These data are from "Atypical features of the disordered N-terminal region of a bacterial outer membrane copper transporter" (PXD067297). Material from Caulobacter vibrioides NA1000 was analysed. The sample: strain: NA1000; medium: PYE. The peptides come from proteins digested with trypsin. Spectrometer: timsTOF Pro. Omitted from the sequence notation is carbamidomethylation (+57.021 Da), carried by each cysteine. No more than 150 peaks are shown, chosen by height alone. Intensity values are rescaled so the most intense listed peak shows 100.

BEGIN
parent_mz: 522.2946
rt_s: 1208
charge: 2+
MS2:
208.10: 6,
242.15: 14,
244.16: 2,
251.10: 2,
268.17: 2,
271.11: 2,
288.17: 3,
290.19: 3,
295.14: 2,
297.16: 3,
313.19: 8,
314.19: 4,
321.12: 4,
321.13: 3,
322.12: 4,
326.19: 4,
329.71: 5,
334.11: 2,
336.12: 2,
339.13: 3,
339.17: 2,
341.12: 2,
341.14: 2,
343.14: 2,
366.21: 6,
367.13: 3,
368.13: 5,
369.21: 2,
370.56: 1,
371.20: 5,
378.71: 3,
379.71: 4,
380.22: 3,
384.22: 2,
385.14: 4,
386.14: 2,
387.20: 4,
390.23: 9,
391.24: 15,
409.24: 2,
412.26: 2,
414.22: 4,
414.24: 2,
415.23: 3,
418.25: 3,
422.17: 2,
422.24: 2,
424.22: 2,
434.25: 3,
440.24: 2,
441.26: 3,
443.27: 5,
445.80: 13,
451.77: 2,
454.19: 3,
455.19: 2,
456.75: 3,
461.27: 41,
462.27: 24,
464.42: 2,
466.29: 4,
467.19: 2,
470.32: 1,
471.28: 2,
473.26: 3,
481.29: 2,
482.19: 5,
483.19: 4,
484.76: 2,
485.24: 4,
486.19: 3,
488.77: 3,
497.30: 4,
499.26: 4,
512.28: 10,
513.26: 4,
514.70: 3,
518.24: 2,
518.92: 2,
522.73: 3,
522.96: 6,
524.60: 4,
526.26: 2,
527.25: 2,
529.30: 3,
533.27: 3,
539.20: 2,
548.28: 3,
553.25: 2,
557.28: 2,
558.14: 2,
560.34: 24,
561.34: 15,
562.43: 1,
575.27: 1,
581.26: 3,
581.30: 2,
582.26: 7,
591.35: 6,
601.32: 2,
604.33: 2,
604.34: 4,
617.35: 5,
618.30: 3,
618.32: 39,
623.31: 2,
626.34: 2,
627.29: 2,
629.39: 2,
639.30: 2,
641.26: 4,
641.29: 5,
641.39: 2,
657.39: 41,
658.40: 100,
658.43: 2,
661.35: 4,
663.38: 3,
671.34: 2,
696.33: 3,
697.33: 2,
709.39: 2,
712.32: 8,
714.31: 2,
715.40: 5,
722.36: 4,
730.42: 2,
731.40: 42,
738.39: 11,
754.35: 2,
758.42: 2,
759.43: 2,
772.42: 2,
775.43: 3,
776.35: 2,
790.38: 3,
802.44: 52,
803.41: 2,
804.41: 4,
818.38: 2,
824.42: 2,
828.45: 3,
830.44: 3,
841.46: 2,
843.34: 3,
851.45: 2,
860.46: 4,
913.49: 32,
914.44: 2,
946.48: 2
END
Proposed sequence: LQAIAETAAR [85%]
Mods: none; Theoretical neutral mass: 1042.5771 Da; Mass error: -2.4 ppm; Backbone bonds with an ion: 5 of 9; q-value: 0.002; Protein's organism: Caulobacter vibrioides; Measured neutral mass: 1042.575 Da; Residues whose order the peaks leave open: L1-Q2, T7-R10
Labelled peaks: 418.25 is y4, 618.32 is y6, 731.40 is y7, 366.21 is y7^2, 802.44 is y8, 242.15 is b2, 313.19 is b3, 497.30 is b5, 913.49 is y9-NH3, 456.75 is y9-H2O^2, 409.24 is b4-NH3, 709.39 is b7-H2O, 851.45 is b9-H2O, 384.22 is int(QAIA), 314.19 is b3 M+1